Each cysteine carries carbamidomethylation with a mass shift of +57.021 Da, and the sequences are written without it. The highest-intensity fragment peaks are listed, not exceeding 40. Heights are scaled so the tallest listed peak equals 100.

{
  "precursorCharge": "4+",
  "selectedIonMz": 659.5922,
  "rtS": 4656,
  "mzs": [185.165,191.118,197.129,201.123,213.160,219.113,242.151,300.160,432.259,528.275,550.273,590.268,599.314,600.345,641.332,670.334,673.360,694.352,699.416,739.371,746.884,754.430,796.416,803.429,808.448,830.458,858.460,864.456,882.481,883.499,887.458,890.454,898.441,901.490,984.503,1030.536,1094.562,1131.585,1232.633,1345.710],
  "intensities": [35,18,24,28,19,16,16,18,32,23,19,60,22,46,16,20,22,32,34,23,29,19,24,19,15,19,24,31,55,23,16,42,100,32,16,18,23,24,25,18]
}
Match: TALQNAASVSSLM[Oxidation]LTTEAMVAERPK (very strong, 99%)
Theoretical neutral mass: 2634.3357 Da; Mass error: +1.5 ppm; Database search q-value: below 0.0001
Peak identities:
600.35  y5+
890.45  y16++
699.42  y6+
901.49  y8+
746.88  y13++
1232.63  y11+
1131.59  y10+
858.46  y16-CH4SO++
883.50  y8-H2O+
739.37  b8-H2O+
528.28  b5+
673.36  y12++
599.31  b6+
830.46  y7+
803.43  y14++
1345.71  y12+
1030.54  b11+

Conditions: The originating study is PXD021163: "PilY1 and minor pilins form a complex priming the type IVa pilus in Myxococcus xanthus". This sample is of Myxococcus xanthus DK 1622 origin. The sample: strain: DK1622 derivative. Enzyme: trypsin. Instrument: Q Exactive.